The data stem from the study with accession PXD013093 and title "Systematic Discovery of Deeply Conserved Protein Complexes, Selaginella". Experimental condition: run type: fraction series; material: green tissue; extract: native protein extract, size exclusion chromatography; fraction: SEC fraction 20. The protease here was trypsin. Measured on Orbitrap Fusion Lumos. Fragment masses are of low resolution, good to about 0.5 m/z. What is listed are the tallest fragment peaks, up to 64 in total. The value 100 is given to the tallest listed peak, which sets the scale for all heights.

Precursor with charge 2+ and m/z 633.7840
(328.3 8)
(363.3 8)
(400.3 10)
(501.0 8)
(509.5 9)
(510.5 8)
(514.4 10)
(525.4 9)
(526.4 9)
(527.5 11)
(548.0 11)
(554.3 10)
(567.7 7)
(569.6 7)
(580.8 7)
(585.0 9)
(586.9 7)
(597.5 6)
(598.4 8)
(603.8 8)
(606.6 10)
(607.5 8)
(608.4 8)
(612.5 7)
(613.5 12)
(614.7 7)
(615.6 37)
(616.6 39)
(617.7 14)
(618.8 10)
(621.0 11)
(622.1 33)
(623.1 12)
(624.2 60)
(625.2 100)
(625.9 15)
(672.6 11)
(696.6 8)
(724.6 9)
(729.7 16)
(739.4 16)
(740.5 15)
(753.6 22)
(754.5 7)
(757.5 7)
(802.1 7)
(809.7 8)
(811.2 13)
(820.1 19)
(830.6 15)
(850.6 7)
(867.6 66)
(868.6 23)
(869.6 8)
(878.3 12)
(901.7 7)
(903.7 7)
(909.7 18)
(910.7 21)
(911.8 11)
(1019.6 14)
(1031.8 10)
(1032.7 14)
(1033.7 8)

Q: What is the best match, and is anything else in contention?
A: GDNINGDAFDTK
Estimated probability: 98%

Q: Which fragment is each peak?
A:
363.3	y_3
400.3	b_4
514.4	b_5
548.0	y_10^2+
554.3	b_6-NH3
625.2	precursor-H2O^2+
696.6	y_6
739.4	b_8-H2O
753.6	y_7
754.5	y_7 M+1
757.5	b_8
850.6	y_8-NH3
867.6	y_8
868.6	y_8 M+1
1019.6	b_10

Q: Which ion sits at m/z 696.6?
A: Assignment for m/z 696.6: y_6, i.e. the last 6 residues (DAFDTK), charge 1+.

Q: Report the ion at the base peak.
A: m/z 625.2 is identified as precursor-H2O^2+, representing the whole peptide after loss of water.

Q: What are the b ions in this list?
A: b4, b5, b8 and b10.